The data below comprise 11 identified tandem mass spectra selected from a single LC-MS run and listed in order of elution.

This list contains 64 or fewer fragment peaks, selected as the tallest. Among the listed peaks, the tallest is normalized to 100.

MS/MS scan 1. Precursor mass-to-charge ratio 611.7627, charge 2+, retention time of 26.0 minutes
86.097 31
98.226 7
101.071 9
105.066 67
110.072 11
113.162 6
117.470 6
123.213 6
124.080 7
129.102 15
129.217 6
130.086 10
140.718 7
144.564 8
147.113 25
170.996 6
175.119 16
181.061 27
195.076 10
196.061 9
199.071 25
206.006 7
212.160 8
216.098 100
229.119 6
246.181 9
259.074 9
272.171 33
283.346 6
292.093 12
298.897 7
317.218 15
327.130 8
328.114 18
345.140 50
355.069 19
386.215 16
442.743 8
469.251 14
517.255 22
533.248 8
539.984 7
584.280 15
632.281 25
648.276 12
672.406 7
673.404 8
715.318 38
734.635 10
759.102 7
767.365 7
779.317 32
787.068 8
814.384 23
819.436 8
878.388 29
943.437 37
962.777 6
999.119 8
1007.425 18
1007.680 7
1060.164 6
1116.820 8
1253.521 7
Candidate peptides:
* SQEVM(ox)DMNPR: 0.90
* SQEVMDM(ox)NPR: 0.10
Peak labels under the best match: 175.119 is y1; 272.171 is y2; 386.215 is y3; 517.255 is y4; 632.281 is y5; 779.317 is y6; 878.388 is y7; 1007.425 is y8; 216.098 is b2; 345.140 is b3; 715.318 is y6-64; 814.384 is y7-64; 943.437 is y8-64; 199.071 is b2-17; 327.130 is b3-18; 328.114 is b3-17; 101.071 is imm Q

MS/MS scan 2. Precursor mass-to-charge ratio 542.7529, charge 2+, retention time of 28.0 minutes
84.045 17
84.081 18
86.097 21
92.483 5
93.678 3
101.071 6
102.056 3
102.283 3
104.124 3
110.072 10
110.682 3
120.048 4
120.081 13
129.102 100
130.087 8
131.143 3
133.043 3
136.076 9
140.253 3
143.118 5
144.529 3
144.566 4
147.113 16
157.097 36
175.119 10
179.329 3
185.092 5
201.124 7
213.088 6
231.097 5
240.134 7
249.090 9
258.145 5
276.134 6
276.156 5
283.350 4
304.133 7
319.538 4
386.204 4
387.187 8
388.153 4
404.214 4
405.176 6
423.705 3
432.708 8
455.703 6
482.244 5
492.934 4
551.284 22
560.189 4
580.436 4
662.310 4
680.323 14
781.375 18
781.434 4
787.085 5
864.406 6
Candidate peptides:
* GVM(ox)TEFQEK: 0.99
Peak labels: 147.113 is y1; 276.156 is y2; 404.214 is y3; 551.284 is y4; 680.323 is y5; 781.375 is y6; 157.097 is b2; 304.133 is b3; 405.176 is b4; 130.087 is y1-17; 258.145 is y2-18; 386.204 is y3-18; 387.187 is y3-17; 662.310 is y5-18; 864.406 is y7-64; 455.703 is y7-18^2; 240.134 is b3-64; 129.102 is a2; 276.134 is a3; 213.088 is internal TE-18; 231.097 is internal TE; 249.090 is internal M(ox)T; 84.045 is imm E-18; 84.081 is imm K-17; 101.071 is imm Q; 102.056 is imm E; 120.081 is imm F

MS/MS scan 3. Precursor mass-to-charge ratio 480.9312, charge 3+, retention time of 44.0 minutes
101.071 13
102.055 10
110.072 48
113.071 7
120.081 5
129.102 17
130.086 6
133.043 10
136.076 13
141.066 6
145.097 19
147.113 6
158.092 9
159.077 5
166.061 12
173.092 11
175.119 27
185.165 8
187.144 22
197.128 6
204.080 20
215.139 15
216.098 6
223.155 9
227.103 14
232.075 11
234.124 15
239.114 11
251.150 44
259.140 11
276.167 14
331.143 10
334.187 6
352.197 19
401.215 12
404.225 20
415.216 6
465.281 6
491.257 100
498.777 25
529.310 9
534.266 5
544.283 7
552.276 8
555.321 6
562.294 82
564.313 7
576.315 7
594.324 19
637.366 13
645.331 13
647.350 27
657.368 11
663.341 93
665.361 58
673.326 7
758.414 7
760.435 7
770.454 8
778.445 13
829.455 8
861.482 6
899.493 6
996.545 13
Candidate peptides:
* LHTLEALTASQTR: 0.99
Peak labels: 175.119 is y1; 276.167 is y2; 404.225 is y3; 491.257 is y4; 562.294 is y5; 663.341 is y6; 251.150 is b2; 352.197 is b3; 465.281 is b4; 594.324 is b5; 665.361 is b6; 778.445 is b7; 158.092 is y1-17; 259.140 is y2-17; 544.283 is y5-18; 645.331 is y6-18; 758.414 is y7-18; 829.455 is y8-18; 334.187 is b3-18; 576.315 is b5-18; 647.350 is b6-18; 760.435 is b7-18; 861.482 is b8-18; 223.155 is a2; 637.366 is a6; 141.066 is internal AS-18; 145.097 is internal TA-28; 159.077 is internal AS; 173.092 is internal TA; 187.144 is internal TL-28; 197.128 is internal TL-18; 215.139 is internal TL; 216.098 is internal SQ; 239.114 is internal HT; 415.216 is internal TLEA; 101.071 is imm Q; 102.055 is imm E; 110.072 is imm H

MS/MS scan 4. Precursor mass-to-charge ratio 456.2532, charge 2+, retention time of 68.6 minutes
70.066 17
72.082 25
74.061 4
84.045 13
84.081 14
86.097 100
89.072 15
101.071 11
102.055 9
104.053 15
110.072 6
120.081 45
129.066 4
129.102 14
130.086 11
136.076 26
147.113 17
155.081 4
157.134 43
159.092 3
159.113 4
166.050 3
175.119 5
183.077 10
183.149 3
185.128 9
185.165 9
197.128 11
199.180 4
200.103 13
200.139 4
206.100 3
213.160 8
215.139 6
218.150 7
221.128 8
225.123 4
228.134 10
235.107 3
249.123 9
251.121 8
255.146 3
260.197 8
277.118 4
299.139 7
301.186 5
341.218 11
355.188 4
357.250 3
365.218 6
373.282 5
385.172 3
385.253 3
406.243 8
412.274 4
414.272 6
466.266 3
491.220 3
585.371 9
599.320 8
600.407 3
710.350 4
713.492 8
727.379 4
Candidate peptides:
* ALQSFFAK: 0.98
Peak labels: 147.113 is y1; 218.150 is y2; 365.218 is y3; 599.320 is y5; 727.379 is y6; 185.128 is b2; 129.102 is y1-18; 130.086 is y1-17; 200.139 is y2-18; 710.350 is y6-17; 355.188 is y6-18^2; 157.134 is a2; 84.045 is imm Q-17; 84.081 is imm K-17; 86.097 is imm L/I; 101.071 is imm Q; 120.081 is imm F

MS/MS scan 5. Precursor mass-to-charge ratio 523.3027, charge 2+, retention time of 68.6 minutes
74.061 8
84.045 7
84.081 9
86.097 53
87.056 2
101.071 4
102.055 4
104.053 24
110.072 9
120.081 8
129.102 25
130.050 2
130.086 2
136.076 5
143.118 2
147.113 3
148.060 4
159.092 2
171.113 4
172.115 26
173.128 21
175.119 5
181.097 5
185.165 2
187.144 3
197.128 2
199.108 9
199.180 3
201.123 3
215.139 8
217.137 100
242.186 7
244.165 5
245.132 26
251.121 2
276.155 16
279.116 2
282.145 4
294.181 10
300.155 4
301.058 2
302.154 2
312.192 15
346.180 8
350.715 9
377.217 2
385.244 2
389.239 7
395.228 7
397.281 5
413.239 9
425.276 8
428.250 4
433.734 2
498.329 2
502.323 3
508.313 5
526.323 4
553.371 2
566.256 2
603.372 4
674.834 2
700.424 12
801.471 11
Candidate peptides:
* MITPTIIKE: 0.99
Peak labels: 148.060 is y1; 276.155 is y2; 389.239 is y3; 502.323 is y4; 603.372 is y5; 700.424 is y6; 350.715 is y6^2; 801.471 is y7; 245.132 is b2; 346.180 is b3; 130.050 is y1-18; 217.137 is a2; 171.113 is internal TP-28; 181.097 is internal TP-18; 187.144 is internal IT-28; 197.128 is internal IT-18; 199.108 is internal TP; 215.139 is internal IT; 242.186 is internal IK; 282.145 is internal TPT-18; 294.181 is internal ITP-18; 300.155 is internal TPT; 312.192 is internal ITP; 413.239 is internal ITPT; 425.276 is internal PTII; 553.371 is internal PTIIK; 74.061 is imm T; 84.045 is imm E-18; 84.081 is imm K-17; 86.097 is imm L/I; 102.055 is imm E; 104.053 is imm M

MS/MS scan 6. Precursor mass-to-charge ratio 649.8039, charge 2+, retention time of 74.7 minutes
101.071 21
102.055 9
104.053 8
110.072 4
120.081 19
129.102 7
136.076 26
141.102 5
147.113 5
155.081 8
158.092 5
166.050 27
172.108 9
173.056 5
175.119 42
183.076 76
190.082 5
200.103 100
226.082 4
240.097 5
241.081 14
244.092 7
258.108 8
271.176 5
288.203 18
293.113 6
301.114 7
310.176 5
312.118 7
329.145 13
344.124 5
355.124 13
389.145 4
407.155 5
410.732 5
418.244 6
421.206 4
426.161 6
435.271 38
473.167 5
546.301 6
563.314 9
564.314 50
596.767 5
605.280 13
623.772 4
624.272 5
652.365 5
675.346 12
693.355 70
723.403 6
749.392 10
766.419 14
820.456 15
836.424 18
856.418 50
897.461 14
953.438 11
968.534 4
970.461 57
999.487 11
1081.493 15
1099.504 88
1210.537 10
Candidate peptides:
* AAGENDAPSVPDR: 0.90
Peak labels: 175.119 is y1; 856.418 is y8; 970.461 is y9; 1099.504 is y10; 200.103 is b3; 329.145 is b4; 158.092 is y1-17; 953.438 is y9-17; 1081.493 is y10-18; 1210.537 is y12-17; 605.280 is y12-18^2; 426.161 is b5-17; 172.108 is a3; 240.097 is internal AGE-18; 258.108 is internal AGE; 301.114 is internal GEN; 102.055 is imm E
Looks chimeric with: VNGRPLEMVEPATLQYK, charge 3, m/z 649.01; its peaks: 147.113 is y1; 310.176 is y2; 652.365 is y5; 723.403 is y6; 766.419 is b7; 820.456 is y7; 897.461 is b8

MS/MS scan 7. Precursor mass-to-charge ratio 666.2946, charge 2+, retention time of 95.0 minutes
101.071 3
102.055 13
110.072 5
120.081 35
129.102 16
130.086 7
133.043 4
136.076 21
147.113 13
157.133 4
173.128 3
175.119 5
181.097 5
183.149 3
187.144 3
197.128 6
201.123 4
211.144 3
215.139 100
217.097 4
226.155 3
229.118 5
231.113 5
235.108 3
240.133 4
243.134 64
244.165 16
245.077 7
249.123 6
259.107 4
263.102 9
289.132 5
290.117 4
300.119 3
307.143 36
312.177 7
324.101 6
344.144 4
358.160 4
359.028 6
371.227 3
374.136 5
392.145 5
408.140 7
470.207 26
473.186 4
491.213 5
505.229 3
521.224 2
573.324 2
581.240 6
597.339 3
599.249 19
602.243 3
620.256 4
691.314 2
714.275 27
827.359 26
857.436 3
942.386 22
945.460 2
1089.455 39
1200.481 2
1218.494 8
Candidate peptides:
* IEFDLDEYC(cam)K: 0.99
Peak labels: 147.113 is y1; 307.143 is y2; 470.207 is y3; 599.249 is y4; 714.275 is y5; 827.359 is y6; 942.386 is y7; 1089.455 is y8; 1218.494 is y9; 243.134 is b2; 505.229 is b4; 129.102 is y1-18; 130.086 is y1-17; 289.132 is y2-18; 290.117 is y2-17; 581.240 is y4-18; 1200.481 is y9-18; 215.139 is a2; 201.123 is internal DL-28; 229.118 is internal DL; 235.108 is internal FD-28; 245.077 is internal DE; 263.102 is internal FD; 324.101 is internal YC(cam); 344.144 is internal DLD; 358.160 is internal LDE; 374.136 is internal EFD-18; 392.145 is internal EFD; 408.140 is internal DEY; 473.186 is internal DLDE; 491.213 is internal FDLD; 521.224 is internal LDEY; 102.055 is imm E; 120.081 is imm F; 133.043 is imm C(cam); 136.076 is imm Y

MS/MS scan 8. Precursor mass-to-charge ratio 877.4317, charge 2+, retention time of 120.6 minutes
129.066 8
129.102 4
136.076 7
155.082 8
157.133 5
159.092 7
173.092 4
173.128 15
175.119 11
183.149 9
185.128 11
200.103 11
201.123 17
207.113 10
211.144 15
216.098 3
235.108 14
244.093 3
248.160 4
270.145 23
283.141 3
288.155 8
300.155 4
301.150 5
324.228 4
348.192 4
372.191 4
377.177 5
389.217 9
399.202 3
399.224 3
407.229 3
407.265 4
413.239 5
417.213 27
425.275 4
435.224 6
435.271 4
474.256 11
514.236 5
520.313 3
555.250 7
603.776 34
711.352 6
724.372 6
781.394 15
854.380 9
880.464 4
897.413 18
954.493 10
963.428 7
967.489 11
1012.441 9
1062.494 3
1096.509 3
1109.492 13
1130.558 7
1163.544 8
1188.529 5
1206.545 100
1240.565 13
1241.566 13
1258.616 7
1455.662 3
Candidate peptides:
* SISFIPPDGEYELMR: 0.90
Peak labels: 175.119 is y1; 711.352 is y5; 897.413 is y7; 1012.441 is y8; 1109.492 is y9; 555.250 is y9^2; 603.776 is y10^2; 201.123 is b2; 288.155 is b3; 435.224 is b4; 1188.529 is y10-18; 270.145 is b3-18; 417.213 is b4-18; 173.128 is a2; 407.229 is a4; 183.149 is internal IP-28; 207.113 is internal SF-28; 211.144 is internal IP; 235.108 is internal SF; 348.192 is internal ISF; 136.076 is imm Y

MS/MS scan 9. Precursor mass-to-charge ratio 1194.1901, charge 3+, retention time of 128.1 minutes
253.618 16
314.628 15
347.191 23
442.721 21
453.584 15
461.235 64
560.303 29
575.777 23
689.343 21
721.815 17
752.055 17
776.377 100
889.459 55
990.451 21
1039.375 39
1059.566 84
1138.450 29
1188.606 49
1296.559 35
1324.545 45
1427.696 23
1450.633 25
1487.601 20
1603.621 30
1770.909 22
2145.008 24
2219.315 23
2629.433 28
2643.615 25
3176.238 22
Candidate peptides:
* YGEGDRDMDVSVYDFEEEQQEGLLSEVNAEK: 0.90
Peak labels: 347.191 is y3; 461.235 is y4; 560.303 is y5; 689.343 is y6; 776.377 is y7; 889.459 is y8; 1059.566 is y10; 1188.606 is y11; 1039.375 is b9; 1138.450 is b10; 1324.545 is b12; 1487.601 is b13; 1427.696 is y13-17

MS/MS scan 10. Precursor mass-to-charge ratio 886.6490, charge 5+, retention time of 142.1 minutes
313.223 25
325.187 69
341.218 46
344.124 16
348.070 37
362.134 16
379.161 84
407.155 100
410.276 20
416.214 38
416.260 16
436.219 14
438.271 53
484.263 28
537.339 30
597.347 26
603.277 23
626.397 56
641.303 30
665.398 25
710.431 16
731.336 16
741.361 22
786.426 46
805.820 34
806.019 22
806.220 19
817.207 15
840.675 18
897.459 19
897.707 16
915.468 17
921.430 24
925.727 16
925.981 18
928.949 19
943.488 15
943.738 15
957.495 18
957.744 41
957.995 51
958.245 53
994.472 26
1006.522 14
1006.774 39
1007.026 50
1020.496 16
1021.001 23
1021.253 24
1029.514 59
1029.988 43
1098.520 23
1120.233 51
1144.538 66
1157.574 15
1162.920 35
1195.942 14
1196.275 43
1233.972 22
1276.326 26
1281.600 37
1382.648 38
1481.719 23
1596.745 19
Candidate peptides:
* YGGEPVGALVQPSLRPLMPSIAHAMFLDVTHDNEC(cam)PIQLR: 0.99
Peak labels: 416.260 is y3; 626.397 is y5; 786.426 is y6; 915.468 is y7; 1029.514 is y8; 1144.538 is y9; 1281.600 is y10; 641.303 is y10^2; 1382.648 is y11; 1481.719 is y12; 741.361 is y12^2; 1596.745 is y13; 928.949 is y15^2; 994.472 is y16^2; 1029.988 is y17^2; 1098.520 is y18^2; 1120.233 is y29^3; 1162.920 is y30^3; 1195.942 is y31^3; 1276.326 is y34^3; 407.155 is b4; 603.277 is b6; 731.336 is b8; 943.488 is b10; 897.459 is y7-18; 379.161 is a4; 325.187 is internal VQP; 341.218 is internal LVQ; 438.271 is internal LVQP; 537.339 is internal PVGALV; 1196.275 is y31^3 13C

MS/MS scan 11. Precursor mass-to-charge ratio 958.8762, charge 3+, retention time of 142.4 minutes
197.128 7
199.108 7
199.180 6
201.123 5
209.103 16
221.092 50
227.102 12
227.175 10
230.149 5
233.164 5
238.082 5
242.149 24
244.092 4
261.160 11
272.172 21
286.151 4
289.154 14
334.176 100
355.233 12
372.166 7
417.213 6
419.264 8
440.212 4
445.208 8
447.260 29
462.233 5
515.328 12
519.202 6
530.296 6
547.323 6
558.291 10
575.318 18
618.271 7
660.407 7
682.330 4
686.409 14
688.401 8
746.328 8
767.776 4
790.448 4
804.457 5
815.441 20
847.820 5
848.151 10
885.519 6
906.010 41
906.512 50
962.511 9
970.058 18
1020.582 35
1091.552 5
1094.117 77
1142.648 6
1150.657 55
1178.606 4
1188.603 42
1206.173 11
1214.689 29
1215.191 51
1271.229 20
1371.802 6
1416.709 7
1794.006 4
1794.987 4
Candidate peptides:
* GYLLQIFTKPVQDRPTLFLEVIQR: 0.90
Peak labels: 515.328 is y4; 1371.802 is y11; 686.409 is y11^2; 906.010 is y15^2; 970.058 is y16^2; 1020.582 is y17^2; 1094.117 is y18^2; 1150.657 is y19^2; 1214.689 is y20^2; 1271.229 is y21^2; 847.820 is y21^3; 885.519 is y22^3; 221.092 is b2; 334.176 is b3; 447.260 is b4; 575.318 is b5; 688.401 is b6; 286.151 is y2-17; 1206.173 is y20-17^2; 558.291 is b5-17; 419.264 is a4; 547.323 is a5; 660.407 is a6; 197.128 is internal PV; 199.108 is internal PT; 199.180 is internal LL-28; 227.175 is internal LL; 230.149 is internal TK; 233.164 is internal IF-28; 242.149 is internal LQ; 244.092 is internal QD; 261.160 is internal IF; 355.233 is internal LLQ; 440.212 is internal PVQD; 848.151 is y21^3 13C; 906.512 is y15^2 13C; 1215.191 is y20^2 13C

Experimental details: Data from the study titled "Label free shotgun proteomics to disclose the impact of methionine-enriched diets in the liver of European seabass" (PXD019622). Taxon: Dicentrarchus labrax. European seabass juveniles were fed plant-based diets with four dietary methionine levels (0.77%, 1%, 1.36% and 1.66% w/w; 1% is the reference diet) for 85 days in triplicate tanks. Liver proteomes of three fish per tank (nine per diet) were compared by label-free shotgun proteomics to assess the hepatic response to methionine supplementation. Sample conditions: material: liver; time: 85 days of feeding. Digestion of the proteins employed trypsin. These spectra were measured on Q Exactive.